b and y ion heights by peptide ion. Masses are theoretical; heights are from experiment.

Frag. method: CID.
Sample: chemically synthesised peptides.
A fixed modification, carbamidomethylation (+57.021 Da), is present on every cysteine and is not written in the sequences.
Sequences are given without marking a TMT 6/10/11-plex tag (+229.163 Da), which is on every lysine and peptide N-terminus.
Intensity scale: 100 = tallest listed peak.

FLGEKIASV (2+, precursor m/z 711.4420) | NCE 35
Masse 377.239 Int. 21 [b1]
Masse 490.323 Int. 20 [b2]
Masse 517.326 Int. 39 [b5^2]
Masse 547.344 Int. 4 [b3]
Masse 573.868 Int. 70 [b6^2]
Masse 609.387 Int. 100 [b7^2]
Masse 652.903 Int. 54 [b8^2]
Masse 676.387 Int. 15 [b4]
Masse 746.497 Int. 18 [y5]
Masse 875.540 Int. 5 [y6]
Masse 932.561 Int. 33 [y7]
Masse 1033.645 Int. 2 [b5]
Masse 1045.646 Int. 30 [y8]
Masse 1146.729 Int. 2 [b6]

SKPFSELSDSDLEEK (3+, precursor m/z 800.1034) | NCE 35
Masse 317.202 Int. 2 [b1]
Masse 337.734 Int. 5 [b2^2]
Masse 376.276 Int. 18 [y1]
Masse 386.260 Int. 2 [b3^2]
Masse 459.794 Int. 6 [b4^2]
Masse 503.310 Int. 11 [b5^2]
Masse 505.318 Int. 36 [y2]
Masse 567.832 Int. 76 [b6^2]
Masse 624.374 Int. 39 [b7^2]
Masse 634.361 Int. 42 [y3]
Masse 667.890 Int. 30 [b8^2]
Masse 674.460 Int. 10 [b2]
Masse 725.403 Int. 100 [b9^2]
Masse 747.445 Int. 59 [y4]
Masse 768.919 Int. 19 [b10^2]
Masse 771.513 Int. 2 [b3]
Masse 826.433 Int. 94 [b11^2]
Masse 862.472 Int. 18 [y5]
Masse 882.975 Int. 41 [b12^2]
Masse 918.581 Int. 3 [b4]
Masse 947.496 Int. 31 [b13^2]
Masse 949.504 Int. 54 [y6]
Masse 1005.613 Int. 2 [b5]
Masse 1012.017 Int. 31 [b14^2]
Masse 1041.554 Int. 5 [y14^2]
Masse 1064.531 Int. 16 [y7]
Masse 1134.656 Int. 7 [b6]
Masse 1151.563 Int. 24 [y8]
Masse 1247.740 Int. 4 [b7]
Masse 1264.647 Int. 10 [y9]
Masse 1393.690 Int. 3 [y10]
Masse 1449.799 Int. 2 [b9]
Masse 1480.722 Int. 2 [y11]
Masse 1651.858 Int. 2 [b11]
Masse 1724.843 Int. 4 [y13]

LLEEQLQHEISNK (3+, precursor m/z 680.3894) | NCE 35
Masse 343.254 Int. 14 [b1]
Masse 345.721 Int. 3 [y4^2]
Masse 376.276 Int. 32 [y1]
Masse 410.242 Int. 1 [y5^2]
Masse 456.338 Int. 11 [b2]
Masse 478.772 Int. 36 [y6^2]
Masse 490.319 Int. 24 [y2]
Masse 542.801 Int. 3 [y7^2]
Masse 577.351 Int. 100 [y3]
Masse 585.381 Int. 20 [b3]
Masse 599.343 Int. 5 [y8^2]
Masse 610.845 Int. 79 [b8^2]
Masse 663.372 Int. 10 [y9^2]
Masse 675.367 Int. 8 [b9^2]
Masse 690.435 Int. 84 [y4]
Masse 714.424 Int. 20 [b4]
Masse 727.894 Int. 8 [y10^2]
Masse 731.909 Int. 56 [b10^2]
Masse 775.425 Int. 14 [b11^2]
Masse 792.415 Int. 18 [y11^2]
Masse 819.477 Int. 60 [y5]
Masse 832.446 Int. 42 [b12^2]
Masse 842.482 Int. 44 [b5]
Masse 848.957 Int. 5 [y12^2]
Masse 955.566 Int. 36 [b6]
Masse 956.536 Int. 36 [y6]
Masse 1083.625 Int. 82 [b7]
Masse 1084.595 Int. 25 [y7]
Masse 1220.684 Int. 2 [b8]

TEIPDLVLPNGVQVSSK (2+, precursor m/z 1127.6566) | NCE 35
Masse 331.218 Int. 3 [b1]
Masse 376.276 Int. 3 [y1]
Masse 460.260 Int. 42 [b2]
Masse 463.308 Int. 6 [y2]
Masse 550.340 Int. 16 [y3]
Masse 572.830 Int. 4 [y9^2]
Masse 573.345 Int. 55 [b3]
Masse 629.372 Int. 1 [y10^2]
Masse 649.408 Int. 8 [y4]
Masse 670.397 Int. 1 [b4]
Masse 777.467 Int. 12 [y5]
Masse 785.424 Int. 67 [b5]
Masse 841.488 Int. 3 [y14^2]
Masse 876.535 Int. 2 [y6]
Masse 898.030 Int. 2 [y15^2]
Masse 898.508 Int. 26 [b6]
Masse 933.557 Int. 9 [y7]
Masse 997.577 Int. 60 [b7]
Masse 1047.600 Int. 4 [y8]
Masse 1110.661 Int. 57 [b8]
Masse 1144.652 Int. 100 [y9]
Masse 1257.736 Int. 57 [y10]
Masse 1321.756 Int. 3 [b10]
Masse 1356.805 Int. 19 [y11]
Masse 1378.778 Int. 1 [b11]
Masse 1469.889 Int. 51 [y12]
Masse 1477.846 Int. 6 [b12]
Masse 1584.916 Int. 4 [y13]
Masse 1605.905 Int. 4 [b13]
Masse 1681.969 Int. 86 [y14]
Masse 1704.973 Int. 5 [b14]
Masse 1792.005 Int. 2 [b15]
Masse 1795.053 Int. 6 [y15]
Masse 1879.037 Int. 2 [b16]
Masse 1924.095 Int. 1 [y16]

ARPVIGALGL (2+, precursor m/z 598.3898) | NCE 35
Masse 189.123 Int. 3 [y2]
Masse 301.207 Int. 1 [b1]
Masse 302.207 Int. 3 [y3]
Masse 383.760 Int. 5 [b5^2]
Masse 412.271 Int. 13 [b6^2]
Masse 447.790 Int. 53 [b7^2]
Masse 457.308 Int. 5 [b2]
Masse 504.332 Int. 100 [b8^2]
Masse 532.843 Int. 84 [b9^2]
Masse 543.350 Int. 3 [y6]
Masse 653.430 Int. 4 [b4]
Masse 739.471 Int. 4 [y8]
Masse 766.514 Int. 8 [b5]
Masse 823.535 Int. 6 [b6]
Masse 894.572 Int. 30 [b7]
Masse 895.572 Int. 14 [y9]
Masse 1007.656 Int. 11 [b8]
Masse 1064.678 Int. 5 [b9]

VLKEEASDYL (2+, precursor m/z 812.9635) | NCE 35
Masse 329.239 Int. 7 [b1]
Masse 442.323 Int. 4 [b2]
Masse 529.337 Int. 16 [b5^2]
Masse 564.855 Int. 10 [b6^2]
Masse 608.371 Int. 9 [b7^2]
Masse 665.885 Int. 100 [b8^2]
Masse 747.416 Int. 35 [b9^2]
Masse 799.581 Int. 2 [b3]
Masse 928.623 Int. 3 [b4]
Masse 1057.666 Int. 4 [b5]
Masse 1128.703 Int. 3 [b6]
Masse 1183.604 Int. 5 [y8]
Masse 1215.735 Int. 1 [b7]
Masse 1296.688 Int. 8 [y9]
Masse 1330.762 Int. 2 [b8]

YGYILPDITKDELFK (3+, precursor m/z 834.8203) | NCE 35
Masse 376.276 Int. 5 [y1]
Masse 393.234 Int. 5 [b1]
Masse 450.255 Int. 4 [b2]
Masse 523.344 Int. 7 [y2]
Masse 613.318 Int. 14 [b3]
Masse 619.381 Int. 6 [y6^2]
Masse 636.428 Int. 7 [y3]
Masse 669.905 Int. 6 [y7^2]
Masse 726.402 Int. 100 [b4]
Masse 765.471 Int. 19 [y4]
Masse 783.961 Int. 5 [y9^2]
Masse 811.982 Int. 7 [b10^2]
Masse 839.486 Int. 11 [b5]
Masse 869.495 Int. 30 [b11^2]
Masse 880.498 Int. 7 [y5]
Masse 889.029 Int. 17 [y11^2]
Masse 934.016 Int. 12 [b12^2]
Masse 945.571 Int. 12 [y12^2]
Masse 990.558 Int. 9 [b13^2]
Masse 1027.103 Int. 5 [y13^2]
Masse 1051.566 Int. 29 [b7]
Masse 1055.614 Int. 18 [y14^2]
Masse 1064.093 Int. 8 [b14^2]
Masse 1164.650 Int. 8 [b8]
Masse 1237.756 Int. 1 [y6]
Masse 1265.698 Int. 1 [b9]
Masse 1338.803 Int. 2 [y7]
Masse 1663.967 Int. 3 [y10]

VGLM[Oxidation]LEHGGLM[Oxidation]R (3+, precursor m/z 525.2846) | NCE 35
Masse 343.674 Int. 80 [y6^2]
Masse 492.260 Int. 20 [y4]
Masse 499.344 Int. 80 [b3]
Masse 513.286 Int. 100 [b7^2]
Masse 541.797 Int. 20 [b8^2]
Masse 549.281 Int. 100 [y5]
Masse 646.380 Int. 60 [b4]
Masse 686.340 Int. 80 [y6]
Masse 700.367 Int. 20 [b11^2]
Masse 759.464 Int. 20 [b5]
Masse 888.506 Int. 60 [b6]

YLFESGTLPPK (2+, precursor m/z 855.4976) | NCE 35
Masse 376.276 Int. 51 [y1]
Masse 393.234 Int. 10 [b1]
Masse 473.328 Int. 14 [y2]
Masse 506.318 Int. 15 [b2]
Masse 570.381 Int. 100 [y3]
Masse 653.386 Int. 11 [b3]
Masse 683.465 Int. 11 [y4]
Masse 782.429 Int. 24 [b4]
Masse 784.513 Int. 4 [y5]
Masse 869.461 Int. 9 [b5]
Masse 926.482 Int. 7 [b6]
Masse 928.567 Int. 12 [y7]
Masse 1027.530 Int. 36 [b7]
Masse 1057.609 Int. 8 [y8]
Masse 1140.614 Int. 58 [b8]
Masse 1204.677 Int. 8 [y9]
Masse 1237.667 Int. 2 [b9]
Masse 1317.762 Int. 5 [y10]

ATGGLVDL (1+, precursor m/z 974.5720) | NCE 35
Masse 301.207 Int. 3 [b1]
Masse 402.255 Int. 4 [b2]
Masse 459.276 Int. 3 [b3]
Masse 516.298 Int. 11 [b4]
Masse 629.382 Int. 32 [b5]
Masse 674.372 Int. 1 [y7]
Masse 728.450 Int. 39 [b6]
Masse 843.477 Int. 100 [b7]

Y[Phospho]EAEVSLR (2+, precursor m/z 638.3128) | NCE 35
Masse 288.203 Int. 10 [y2]
Masse 375.235 Int. 36 [y3]
Masse 473.200 Int. 9 [b1]
Masse 474.303 Int. 86 [y4]
Masse 602.242 Int. 24 [b2]
Masse 603.346 Int. 15 [y5]
Masse 673.280 Int. 18 [b3]
Masse 674.383 Int. 29 [y6]
Masse 802.322 Int. 100 [b4]
Masse 803.426 Int. 45 [y7]
Masse 901.391 Int. 67 [b5]
Masse 988.423 Int. 7 [b6]
Masse 1101.507 Int. 8 [b7]

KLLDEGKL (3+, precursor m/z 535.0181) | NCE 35
Masse 294.218 Int. 7 [b1^2]
Masse 350.760 Int. 11 [b2^2]
Masse 407.302 Int. 13 [b3^2]
Masse 464.815 Int. 100 [b4^2]
Masse 489.360 Int. 2 [y2]
Masse 546.381 Int. 10 [y3]
Masse 557.847 Int. 2 [b6^2]
Masse 587.428 Int. 2 [b1]
Masse 675.424 Int. 30 [y4]
Masse 700.512 Int. 1 [b2]
Masse 790.451 Int. 11 [y5]
Masse 903.535 Int. 4 [y6]
Masse 928.623 Int. 3 [b4]
Masse 1016.619 Int. 3 [y7]
Masse 1057.666 Int. 1 [b5]